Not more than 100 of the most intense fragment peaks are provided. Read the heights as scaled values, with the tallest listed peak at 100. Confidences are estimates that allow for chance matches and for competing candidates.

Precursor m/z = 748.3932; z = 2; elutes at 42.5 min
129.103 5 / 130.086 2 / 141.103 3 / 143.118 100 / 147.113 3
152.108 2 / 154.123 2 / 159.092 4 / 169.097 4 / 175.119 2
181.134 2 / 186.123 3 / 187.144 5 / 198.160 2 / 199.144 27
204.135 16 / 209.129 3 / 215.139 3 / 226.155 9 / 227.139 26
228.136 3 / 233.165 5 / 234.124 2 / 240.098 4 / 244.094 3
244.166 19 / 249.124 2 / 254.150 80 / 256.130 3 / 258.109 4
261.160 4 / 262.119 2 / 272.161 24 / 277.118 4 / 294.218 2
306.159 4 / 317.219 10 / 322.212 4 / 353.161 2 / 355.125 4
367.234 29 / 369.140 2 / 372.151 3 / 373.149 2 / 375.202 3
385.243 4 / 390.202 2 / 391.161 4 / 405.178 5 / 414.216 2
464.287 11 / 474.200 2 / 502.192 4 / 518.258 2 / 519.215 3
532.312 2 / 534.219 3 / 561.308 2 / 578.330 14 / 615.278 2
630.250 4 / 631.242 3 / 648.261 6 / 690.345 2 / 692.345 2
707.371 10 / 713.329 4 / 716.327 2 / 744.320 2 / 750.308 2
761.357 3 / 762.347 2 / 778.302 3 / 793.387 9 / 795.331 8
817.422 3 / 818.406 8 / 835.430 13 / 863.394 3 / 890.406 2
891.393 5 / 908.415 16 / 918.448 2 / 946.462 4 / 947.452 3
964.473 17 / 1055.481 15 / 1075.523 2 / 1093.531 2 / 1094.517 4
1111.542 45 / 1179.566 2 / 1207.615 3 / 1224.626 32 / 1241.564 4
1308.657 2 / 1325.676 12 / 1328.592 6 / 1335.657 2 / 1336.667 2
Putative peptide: [Carbamidomethyl]-LTIFEQENFLGK 85%
Modifications: carbamidomethylation on the N-terminus
Molecular formula: C69H106N16O21
Theoretical neutral mass: 1494.7718 Da
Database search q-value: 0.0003
Protein: Beta-crystallin A4 (CRYBA4, P53673)
Neutral mass: 1494.772 Da
Fragment ions: 129.10 [y1-H2O]; 130.09 [y1-NH3]; 143.12 [a1]; 147.11 [y1]; 186.12 [y2-H2O]; 187.14 [internal TI-CO]; 204.14 [y2]; 215.14 [internal TI]; 233.17 [internal IF-CO]; 234.12 [internal NF-CO]; 240.10 [internal EQ-H2O]; 244.09 [internal EN]; 244.17 [a2]; 249.12 [internal FE-CO]; 254.15 [b2-H2O]; 258.11 [internal EQ]; 261.16 [internal IF]; 262.12 [internal NF]; 272.16 [b2]; 277.12 [internal FE]; 317.22 [y3]; 367.23 [b3-H2O]; 372.15 [internal QEN]; 373.15 [internal ENF-H2O]; 375.20 [internal NFL]; 385.24 [b3]; 390.20 [internal IFE]; 391.16 [internal ENF]; 405.18 [internal FEQ]; 464.29 [y4]; 518.26 [internal IFEQ]; 532.31 [b4]; 534.22 [internal FEQE]; 561.31 [y5-NH3]; 578.33 [y5]; 690.35 [y6-NH3]; 707.37 [y6]; 817.42 [y7-H2O]; 818.41 [y7-NH3]; 835.43 [y7]; 946.46 [y8-H2O]; 947.45 [y8-NH3]; 964.47 [y8]; 1093.53 [y9-H2O]; 1094.52 [y9-NH3]; 1111.54 [y9]; 1179.57 [b9]; 1224.63 [y10]; 1308.66 [y11-NH3]; 1325.68 [y11]

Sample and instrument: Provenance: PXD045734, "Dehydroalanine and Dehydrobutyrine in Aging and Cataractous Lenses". Organism: Homo sapiens. Sample conditions: material: lens fiber cells; extract: urea-insoluble fraction. The peptides come from proteins digested with trypsin. The mass spectrometer used was Q Exactive, with HCD as the fragmentation method.